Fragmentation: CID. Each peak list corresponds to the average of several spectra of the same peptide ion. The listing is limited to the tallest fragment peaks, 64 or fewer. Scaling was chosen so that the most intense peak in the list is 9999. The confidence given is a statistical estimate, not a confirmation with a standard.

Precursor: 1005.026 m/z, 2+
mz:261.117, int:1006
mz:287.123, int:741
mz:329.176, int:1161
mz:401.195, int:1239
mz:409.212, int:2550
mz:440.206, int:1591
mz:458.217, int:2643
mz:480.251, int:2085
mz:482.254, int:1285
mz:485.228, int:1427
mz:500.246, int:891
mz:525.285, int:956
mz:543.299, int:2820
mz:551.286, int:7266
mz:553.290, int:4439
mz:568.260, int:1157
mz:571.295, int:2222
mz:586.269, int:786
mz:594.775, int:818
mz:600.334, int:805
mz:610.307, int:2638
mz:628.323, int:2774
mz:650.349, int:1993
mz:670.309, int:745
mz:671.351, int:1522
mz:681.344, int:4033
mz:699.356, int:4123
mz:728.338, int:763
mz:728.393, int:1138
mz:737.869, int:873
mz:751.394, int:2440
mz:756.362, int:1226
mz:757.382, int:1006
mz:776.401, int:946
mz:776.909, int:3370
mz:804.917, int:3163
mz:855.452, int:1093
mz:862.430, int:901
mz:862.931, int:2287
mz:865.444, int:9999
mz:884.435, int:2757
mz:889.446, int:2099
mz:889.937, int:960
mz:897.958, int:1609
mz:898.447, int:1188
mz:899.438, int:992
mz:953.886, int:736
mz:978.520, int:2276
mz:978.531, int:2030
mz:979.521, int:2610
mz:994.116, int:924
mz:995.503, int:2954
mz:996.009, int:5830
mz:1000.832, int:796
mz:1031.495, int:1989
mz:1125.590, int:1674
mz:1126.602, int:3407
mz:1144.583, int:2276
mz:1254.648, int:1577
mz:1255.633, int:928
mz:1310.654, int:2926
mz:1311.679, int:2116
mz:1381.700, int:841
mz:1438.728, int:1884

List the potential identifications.
TIADGLGAGQFINTVAAYAR (confident, 99%)

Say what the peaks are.
y3 +YAR	409.212
y4 +A	480.251
y5 +A	551.286
y6 +V	650.349
y7 +T	751.394
y8 +N	865.444
y9 +I	978.531
y10 +F	1125.590
y12 +GQ	1310.654
y13 +A	1381.700
y14 +G	1438.728
y15++ +L	776.401
y16++ +G	804.917
y17++ +D	862.430
y18++ +A	897.958
b4	401.195
b5 +G	458.217
b6 +L	571.295
b7 +G	628.323
b8 +A	699.356
b9 +G	756.362
b10 +Q	884.435
b11 +F	1031.495
b12 +I	1144.583
y18-NH3++	889.446
b5-H2O	440.206
b6-H2O	553.290
b7-H2O	610.307
b8-H2O	681.344
a6	543.299
a7	600.334
a9	728.393
precursor-H2O++	996.009
internal-INT	329.176
y18-NH3++ M+1	889.937
y18++ M+1	898.447
y12 M+1	1311.679

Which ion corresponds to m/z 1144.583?
It is b12 at m/z 1144.583: the first 12 residues (TIADGLGAGQFI), charge 1+.

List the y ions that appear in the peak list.
y3, y4, y5, y6, y7, y8, y9, y10, y12, y13, y14, y15, y16, y17 and y18.

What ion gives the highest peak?
The signal at m/z 865.444 is annotated y8: the last 8 residues (NTVAAYAR), charge 1+.